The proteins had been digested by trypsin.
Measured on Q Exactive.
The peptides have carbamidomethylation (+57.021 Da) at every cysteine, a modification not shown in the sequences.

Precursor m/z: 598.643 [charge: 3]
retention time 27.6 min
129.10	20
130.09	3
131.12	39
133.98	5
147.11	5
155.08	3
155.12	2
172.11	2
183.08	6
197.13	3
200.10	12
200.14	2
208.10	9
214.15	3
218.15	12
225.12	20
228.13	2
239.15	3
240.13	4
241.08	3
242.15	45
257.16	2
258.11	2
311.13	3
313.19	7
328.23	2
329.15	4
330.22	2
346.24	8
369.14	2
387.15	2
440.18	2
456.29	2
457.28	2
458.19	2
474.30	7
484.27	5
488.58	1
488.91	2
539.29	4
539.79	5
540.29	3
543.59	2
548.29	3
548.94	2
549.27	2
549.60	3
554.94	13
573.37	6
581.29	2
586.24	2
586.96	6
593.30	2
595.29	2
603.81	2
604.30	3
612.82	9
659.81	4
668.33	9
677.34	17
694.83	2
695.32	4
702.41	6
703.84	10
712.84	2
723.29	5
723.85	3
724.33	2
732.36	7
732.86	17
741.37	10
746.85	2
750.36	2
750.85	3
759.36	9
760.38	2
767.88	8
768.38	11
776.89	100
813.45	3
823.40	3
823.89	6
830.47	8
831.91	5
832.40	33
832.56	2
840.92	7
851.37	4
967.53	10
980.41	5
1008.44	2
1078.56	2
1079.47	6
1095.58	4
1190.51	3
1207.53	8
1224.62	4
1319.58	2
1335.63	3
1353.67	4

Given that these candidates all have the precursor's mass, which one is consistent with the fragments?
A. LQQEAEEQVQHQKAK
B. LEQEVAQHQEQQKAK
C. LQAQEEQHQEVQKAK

The answer is C.

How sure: 99%
Assignments: y1-H2O (129.10); y1-NH3 (130.09); y1 (147.11); internal QA-CO (172.11); internal QA (200.10); y2-H2O (200.14); a2 (214.15); y2 (218.15); b2-NH3 (225.12); internal VQ (228.13); b2 (242.15); internal QK (257.16); internal QE (258.11); internal AQE-H2O (311.13); b3 (313.19); y3-H2O (328.23); internal AQE (329.15); y3 (346.24); internal QEE-H2O (369.14); internal QEE (387.15); y4-H2O (456.29); y4-NH3 (457.28); internal AQEE (458.19); y4 (474.30); y8²⁺ (484.27); y9-H2O²⁺ (539.29); y9-NH3²⁺ (539.79); y9²⁺ (548.29); y5 (573.37); y10-H2O²⁺ (603.81); y10-NH3²⁺ (604.30); y10²⁺ (612.82); y11-H2O²⁺ (668.33); y11²⁺ (677.34); y6 (702.41); y12-H2O²⁺ (732.36); y12-NH3²⁺ (732.86); y12²⁺ (741.37); y13-H2O²⁺ (767.88); y13-NH3²⁺ (768.38); y13²⁺ (776.89); y7-NH3 (813.45); y7 (830.47); y14-H2O²⁺ (831.91); y14-NH3²⁺ (832.40); y14²⁺ (840.92); y8 (967.53); y9-NH3 (1078.56); y9 (1095.58); y10 (1224.62); y11 (1353.67)